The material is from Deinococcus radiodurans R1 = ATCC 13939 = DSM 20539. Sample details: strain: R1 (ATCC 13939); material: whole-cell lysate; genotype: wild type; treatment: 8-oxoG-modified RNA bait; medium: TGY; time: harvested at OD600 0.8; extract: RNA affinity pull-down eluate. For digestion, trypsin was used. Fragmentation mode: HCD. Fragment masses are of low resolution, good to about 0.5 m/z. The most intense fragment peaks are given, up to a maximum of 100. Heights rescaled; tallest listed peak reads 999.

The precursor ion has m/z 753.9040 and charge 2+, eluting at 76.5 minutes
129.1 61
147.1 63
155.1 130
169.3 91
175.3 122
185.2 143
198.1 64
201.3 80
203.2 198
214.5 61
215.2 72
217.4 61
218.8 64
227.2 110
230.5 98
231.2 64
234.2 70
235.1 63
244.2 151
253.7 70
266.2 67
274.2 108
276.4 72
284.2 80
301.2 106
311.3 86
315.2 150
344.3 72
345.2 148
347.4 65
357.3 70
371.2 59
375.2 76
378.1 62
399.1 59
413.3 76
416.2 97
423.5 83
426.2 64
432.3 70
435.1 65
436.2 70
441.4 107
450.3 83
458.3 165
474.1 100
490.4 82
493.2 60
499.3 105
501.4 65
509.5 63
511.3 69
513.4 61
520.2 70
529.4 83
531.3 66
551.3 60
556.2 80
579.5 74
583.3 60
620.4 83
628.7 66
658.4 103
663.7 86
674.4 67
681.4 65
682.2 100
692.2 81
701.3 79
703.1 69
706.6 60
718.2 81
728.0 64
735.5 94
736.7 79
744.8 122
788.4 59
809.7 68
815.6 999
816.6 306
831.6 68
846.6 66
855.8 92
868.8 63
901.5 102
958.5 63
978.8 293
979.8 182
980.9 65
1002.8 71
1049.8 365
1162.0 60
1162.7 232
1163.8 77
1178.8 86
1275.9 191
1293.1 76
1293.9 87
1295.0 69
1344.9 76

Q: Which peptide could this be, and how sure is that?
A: LTNEAYPMLVVTR
Est. probability: 0.99
Other possibilities: n/a

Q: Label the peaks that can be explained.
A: y1 (175.3), b2 (215.2), y2 (276.4), a3 (301.2), b3-H2O (311.3), y3-H2O (357.3), b4-NH3 (441.4), b4 (458.3), a5 (501.4), b5-H2O (511.3), b5 (529.4), b6-H2O (674.4), y7 (815.6), y7 isotope (816.6), y8 (978.8), y8 isotope (979.8), y9 (1049.8), y10 (1178.8)

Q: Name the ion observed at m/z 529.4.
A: The peak at m/z 529.4 comes from b5, that is, the first 5 residues (LTNEA), charge 1+.